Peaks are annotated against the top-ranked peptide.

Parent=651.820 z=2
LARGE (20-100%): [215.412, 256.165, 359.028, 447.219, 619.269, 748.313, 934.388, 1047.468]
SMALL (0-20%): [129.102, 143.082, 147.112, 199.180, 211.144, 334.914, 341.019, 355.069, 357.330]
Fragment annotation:
  147.112 y1
  447.219 y4
  619.269 y6
  748.313 y7
  934.388 y8
  1047.468 y9
  143.082 b2
  256.165 b3
  129.102 y1-H2O
Candidate: AAIIWEGDNGEK
Match confidence: very high
Elemental formula: C57H87N15O20
Monoisotopic mass: 1301.6252 Da
Observed mass: 1301.625 Da

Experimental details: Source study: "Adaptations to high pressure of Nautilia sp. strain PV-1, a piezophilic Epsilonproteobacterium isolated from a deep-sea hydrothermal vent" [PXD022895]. This sample is of Nautilia sp. PV-1 origin. Experimental condition: strain: PV-1; material: cells; genome: NZ_CP026530. Protein cleavage by trypsin. Run on Q Exactive HF.